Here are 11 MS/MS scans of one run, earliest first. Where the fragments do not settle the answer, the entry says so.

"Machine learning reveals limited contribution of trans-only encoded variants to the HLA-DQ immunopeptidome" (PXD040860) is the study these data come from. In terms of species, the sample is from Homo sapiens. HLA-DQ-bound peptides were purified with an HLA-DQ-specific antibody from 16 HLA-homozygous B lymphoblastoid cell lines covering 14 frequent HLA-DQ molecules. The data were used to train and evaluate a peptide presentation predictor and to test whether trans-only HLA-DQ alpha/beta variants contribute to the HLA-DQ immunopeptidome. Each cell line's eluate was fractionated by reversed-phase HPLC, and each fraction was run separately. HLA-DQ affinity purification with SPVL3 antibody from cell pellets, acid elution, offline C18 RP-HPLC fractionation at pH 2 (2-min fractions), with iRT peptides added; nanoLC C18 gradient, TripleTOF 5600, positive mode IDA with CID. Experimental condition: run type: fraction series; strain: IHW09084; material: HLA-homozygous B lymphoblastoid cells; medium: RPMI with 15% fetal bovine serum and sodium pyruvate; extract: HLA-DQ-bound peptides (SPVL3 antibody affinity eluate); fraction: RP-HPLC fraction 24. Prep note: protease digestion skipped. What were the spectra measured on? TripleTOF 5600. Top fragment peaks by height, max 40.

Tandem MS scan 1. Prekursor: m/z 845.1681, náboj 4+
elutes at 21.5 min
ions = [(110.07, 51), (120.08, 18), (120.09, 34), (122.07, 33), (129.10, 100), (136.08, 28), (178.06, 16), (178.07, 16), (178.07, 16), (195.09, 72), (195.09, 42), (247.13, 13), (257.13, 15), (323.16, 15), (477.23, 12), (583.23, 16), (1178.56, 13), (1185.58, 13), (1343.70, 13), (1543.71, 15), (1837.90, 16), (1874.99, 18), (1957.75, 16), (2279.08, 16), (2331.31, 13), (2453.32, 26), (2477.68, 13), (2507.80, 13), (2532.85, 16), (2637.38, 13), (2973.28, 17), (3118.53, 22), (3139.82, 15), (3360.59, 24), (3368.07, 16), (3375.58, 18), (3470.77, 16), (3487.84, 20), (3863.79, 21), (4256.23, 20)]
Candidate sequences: unassigned

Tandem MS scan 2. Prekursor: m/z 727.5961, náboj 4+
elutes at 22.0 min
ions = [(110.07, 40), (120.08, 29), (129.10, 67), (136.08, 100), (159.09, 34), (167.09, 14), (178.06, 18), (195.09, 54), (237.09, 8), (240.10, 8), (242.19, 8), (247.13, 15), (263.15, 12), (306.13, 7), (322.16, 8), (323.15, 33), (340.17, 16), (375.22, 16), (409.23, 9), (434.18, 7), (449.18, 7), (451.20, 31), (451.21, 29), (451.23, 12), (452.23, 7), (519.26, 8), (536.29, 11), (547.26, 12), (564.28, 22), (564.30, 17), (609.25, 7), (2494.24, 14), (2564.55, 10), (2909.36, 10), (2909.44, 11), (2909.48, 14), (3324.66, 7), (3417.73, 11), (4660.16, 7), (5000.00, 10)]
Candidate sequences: unassigned

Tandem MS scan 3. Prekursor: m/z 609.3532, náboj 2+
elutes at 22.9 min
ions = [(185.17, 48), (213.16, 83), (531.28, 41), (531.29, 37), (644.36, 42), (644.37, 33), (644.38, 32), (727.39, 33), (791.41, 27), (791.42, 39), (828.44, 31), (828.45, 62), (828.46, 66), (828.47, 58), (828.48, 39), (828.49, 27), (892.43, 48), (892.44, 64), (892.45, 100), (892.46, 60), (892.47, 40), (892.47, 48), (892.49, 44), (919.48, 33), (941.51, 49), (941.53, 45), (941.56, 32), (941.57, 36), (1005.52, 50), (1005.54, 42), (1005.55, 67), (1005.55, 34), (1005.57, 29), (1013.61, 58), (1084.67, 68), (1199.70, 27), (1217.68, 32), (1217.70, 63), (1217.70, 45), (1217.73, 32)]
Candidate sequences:
1) VLLTM[+15.9949]IARVAD - almost certain, 99%
Mods: oxidation on M5
Calculated monoisotopic mass: 1216.6849 Da
Bond coverage: 7 of 10
Stretches of unproven order: V1-L2, A7-V9
Ions assigned: 213.16 b2, 531.29 y5, 644.38 y6, 791.41 y7, 828.46 y8-CH4SO, 892.46 y8, 1005.54 y9, 1013.61 b9, 1084.67 b10, 1217.70 parent

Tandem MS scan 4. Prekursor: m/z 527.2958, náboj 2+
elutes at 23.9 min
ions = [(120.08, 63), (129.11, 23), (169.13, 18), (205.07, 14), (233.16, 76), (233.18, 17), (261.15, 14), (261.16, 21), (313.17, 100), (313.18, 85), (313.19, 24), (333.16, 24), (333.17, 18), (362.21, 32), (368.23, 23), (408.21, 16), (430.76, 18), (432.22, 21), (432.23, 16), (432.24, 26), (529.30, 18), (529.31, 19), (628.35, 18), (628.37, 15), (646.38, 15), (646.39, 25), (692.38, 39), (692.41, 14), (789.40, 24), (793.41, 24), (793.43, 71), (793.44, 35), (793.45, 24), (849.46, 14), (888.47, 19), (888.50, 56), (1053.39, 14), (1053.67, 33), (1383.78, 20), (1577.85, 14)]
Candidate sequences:
1) FIM[+15.9949]GKVPVF - more likely than not, 75%
2) another sequence or form - less likely, 25%
Ions assigned: 120.08 imm F, 233.16 a2, 261.16 b2, 333.16 internal M[+15.9949]GK, 362.21 y3, 432.23 internal M[+15.9949]GKV, 529.31 b5-CH4SO, 646.39 y6, 692.38 b6, 793.43 y7, 888.50 b8

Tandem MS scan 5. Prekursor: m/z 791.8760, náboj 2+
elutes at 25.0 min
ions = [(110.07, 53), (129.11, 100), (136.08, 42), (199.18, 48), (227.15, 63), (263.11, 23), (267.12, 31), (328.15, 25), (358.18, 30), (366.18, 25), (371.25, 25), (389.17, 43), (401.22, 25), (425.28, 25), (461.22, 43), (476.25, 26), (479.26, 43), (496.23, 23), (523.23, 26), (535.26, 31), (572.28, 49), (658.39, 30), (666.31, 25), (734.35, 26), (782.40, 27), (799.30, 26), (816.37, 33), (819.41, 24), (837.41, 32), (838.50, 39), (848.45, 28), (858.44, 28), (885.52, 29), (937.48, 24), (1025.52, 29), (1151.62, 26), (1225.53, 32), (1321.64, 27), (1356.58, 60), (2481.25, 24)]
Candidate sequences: unassigned

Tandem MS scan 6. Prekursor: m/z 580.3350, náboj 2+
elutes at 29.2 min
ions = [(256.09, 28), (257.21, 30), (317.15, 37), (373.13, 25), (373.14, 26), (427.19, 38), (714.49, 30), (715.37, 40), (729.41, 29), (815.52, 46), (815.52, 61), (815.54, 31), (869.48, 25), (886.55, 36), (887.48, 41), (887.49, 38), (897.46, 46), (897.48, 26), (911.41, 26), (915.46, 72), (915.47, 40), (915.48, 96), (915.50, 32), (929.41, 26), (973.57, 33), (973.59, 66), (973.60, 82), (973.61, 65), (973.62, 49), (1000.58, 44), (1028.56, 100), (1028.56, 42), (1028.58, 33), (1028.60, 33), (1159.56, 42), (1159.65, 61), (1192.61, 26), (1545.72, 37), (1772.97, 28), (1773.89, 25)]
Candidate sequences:
1) GESATLRSLLL - almost certain, 98%
Mods: none
Calculated monoisotopic mass: 1158.6608 Da
Bond coverage: 6 of 10
Stretches of unproven order: G1-E2, S3-A4, L6-R7, S8-L9
Ions assigned: 256.09 b3-H2O, 714.49 y6, 715.37 b7, 815.54 y7, 887.49 a9, 897.48 b9-H2O, 915.48 b9, 973.60 y9, 1000.58 a10, 1028.58 b10

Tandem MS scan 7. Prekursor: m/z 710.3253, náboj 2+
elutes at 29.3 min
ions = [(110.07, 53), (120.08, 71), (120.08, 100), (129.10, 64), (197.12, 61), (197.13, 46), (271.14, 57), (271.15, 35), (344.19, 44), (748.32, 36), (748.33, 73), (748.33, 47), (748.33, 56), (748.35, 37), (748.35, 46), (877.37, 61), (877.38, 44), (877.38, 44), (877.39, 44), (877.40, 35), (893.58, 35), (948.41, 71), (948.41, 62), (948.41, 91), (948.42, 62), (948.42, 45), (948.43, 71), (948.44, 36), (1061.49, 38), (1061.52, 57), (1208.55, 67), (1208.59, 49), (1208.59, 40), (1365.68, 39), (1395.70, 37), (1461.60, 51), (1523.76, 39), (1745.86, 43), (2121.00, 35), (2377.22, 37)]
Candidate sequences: unknown

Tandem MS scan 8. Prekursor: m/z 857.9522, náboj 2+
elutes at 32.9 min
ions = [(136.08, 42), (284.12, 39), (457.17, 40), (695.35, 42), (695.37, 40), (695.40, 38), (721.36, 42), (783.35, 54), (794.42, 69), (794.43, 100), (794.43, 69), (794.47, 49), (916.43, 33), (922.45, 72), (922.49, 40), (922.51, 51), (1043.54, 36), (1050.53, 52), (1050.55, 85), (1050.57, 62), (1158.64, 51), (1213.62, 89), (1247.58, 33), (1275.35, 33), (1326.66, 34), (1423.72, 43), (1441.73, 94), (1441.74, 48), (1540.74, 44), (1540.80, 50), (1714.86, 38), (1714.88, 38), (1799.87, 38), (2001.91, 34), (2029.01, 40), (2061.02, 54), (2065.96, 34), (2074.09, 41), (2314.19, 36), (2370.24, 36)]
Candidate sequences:
1) GPEPKSVVQQYLDVVG - almost certain, 99%
Mods: none
Calculated monoisotopic mass: 1713.8938 Da
Bond coverage: 8 of 15
Stretches of unproven order: G1-E3, P4-V7, L12-D13, V15-G16
Ions assigned: 284.12 b3, 695.37 b7, 721.36 b13++, 794.43 b8, 922.51 b9, 1050.57 b10, 1213.62 b11, 1423.72 b13-H2O, 1441.73 b13, 1540.80 b14

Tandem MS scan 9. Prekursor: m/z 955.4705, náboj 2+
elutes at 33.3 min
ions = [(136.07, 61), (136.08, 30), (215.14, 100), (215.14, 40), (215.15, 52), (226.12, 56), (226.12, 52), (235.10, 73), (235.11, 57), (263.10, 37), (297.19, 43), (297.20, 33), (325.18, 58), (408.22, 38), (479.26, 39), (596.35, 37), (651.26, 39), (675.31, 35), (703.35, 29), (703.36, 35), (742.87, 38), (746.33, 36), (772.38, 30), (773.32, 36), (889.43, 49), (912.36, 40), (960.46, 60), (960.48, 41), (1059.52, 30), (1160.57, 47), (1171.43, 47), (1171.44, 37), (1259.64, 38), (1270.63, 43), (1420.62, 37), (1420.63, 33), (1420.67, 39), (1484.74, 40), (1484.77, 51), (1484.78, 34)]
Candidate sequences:
1) DFYPGAVTVAWKADSSPV - highly likely, 90%
Mods: none
Calculated monoisotopic mass: 1908.9258 Da
Bond coverage: 7 of 17
Stretches of unproven order: D1-F2, P4-A6, V7-V9, K12-S16, P17-V18
Ions assigned: 136.07 imm Y, 215.14 y2, 226.12 internal PGA, 235.10 a2, 263.10 b2, 325.18 internal PGAV, 703.36 y7, 889.43 y8, 960.48 y9, 1259.64 y12, 1484.77 y15

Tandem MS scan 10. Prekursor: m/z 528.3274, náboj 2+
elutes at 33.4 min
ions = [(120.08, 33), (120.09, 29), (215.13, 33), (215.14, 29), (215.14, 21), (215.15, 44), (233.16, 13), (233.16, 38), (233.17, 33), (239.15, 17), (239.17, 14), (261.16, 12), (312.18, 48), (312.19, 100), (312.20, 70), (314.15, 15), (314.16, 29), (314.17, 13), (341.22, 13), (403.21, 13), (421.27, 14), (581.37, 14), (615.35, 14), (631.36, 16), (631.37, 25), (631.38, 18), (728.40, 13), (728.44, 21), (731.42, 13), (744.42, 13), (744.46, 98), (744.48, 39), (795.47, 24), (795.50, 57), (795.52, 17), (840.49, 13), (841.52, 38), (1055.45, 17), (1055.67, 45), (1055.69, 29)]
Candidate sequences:
1) FLEKLLPPV - more likely than not, 80%
2) another sequence or form - less likely, 20%
Ions assigned: 120.08 imm F, 215.14 y2, 233.16 a2, 261.16 b2, 312.19 y3, 421.27 b7++, 631.38 b5, 744.46 b6, 795.50 y7, 841.52 b7

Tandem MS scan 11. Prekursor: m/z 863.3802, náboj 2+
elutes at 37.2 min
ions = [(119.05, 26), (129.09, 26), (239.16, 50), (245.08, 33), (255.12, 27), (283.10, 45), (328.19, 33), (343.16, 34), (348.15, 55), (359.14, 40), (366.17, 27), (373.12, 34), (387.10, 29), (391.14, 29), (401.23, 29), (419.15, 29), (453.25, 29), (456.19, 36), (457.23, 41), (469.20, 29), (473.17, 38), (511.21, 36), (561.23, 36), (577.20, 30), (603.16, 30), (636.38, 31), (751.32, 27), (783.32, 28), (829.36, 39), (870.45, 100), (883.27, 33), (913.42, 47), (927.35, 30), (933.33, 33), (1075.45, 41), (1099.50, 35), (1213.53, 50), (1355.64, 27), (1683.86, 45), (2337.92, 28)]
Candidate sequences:
1) VDINNEDIADNFEAF - highly likely, 90%
Mods: none
Calculated monoisotopic mass: 1724.7530 Da
Bond coverage: 4 of 14
Stretches of unproven order: V1-I8, A9-D10, E13-F15
Ions assigned: 348.15 y3-H2O, 366.17 y3, 783.32 b7-NH3, 913.42 b8, 1099.50 b10, 1213.53 b11